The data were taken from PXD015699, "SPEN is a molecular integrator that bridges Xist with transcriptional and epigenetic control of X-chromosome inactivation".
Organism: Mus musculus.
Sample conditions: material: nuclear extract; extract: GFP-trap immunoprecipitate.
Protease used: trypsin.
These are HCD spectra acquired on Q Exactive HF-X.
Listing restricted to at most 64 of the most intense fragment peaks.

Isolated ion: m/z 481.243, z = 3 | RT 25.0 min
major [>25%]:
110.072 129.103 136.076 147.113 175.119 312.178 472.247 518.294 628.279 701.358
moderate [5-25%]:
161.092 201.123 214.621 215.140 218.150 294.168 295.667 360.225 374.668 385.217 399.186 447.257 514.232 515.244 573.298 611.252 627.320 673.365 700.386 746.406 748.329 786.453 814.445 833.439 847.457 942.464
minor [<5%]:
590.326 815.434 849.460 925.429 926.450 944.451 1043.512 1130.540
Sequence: STLRDQINSDHR (prob. 0.99)
Modified residues: none | Formula: C57H96N22O22 | Theoretical neutral mass: 1440.7070 Da | Neutral mass: 1440.707 Da | Stretches of unproven order: S1-T2, L3-D5, S9-D10
Explained peaks:
- y(1), 175.119
- y(2), 312.178
- y(4), 514.232
- y(5), 628.279
- y(10)^2, 627.320
- b(5), 573.298
- b(6), 701.358
- b(7), 814.445
- b(10), 1130.540
- y(2)-18, 294.168
- y(5)-17, 611.252
- a(2), 161.092
- a(6), 673.365
- int TL, 215.140
- int LRD, 385.217
- immonium H, 110.072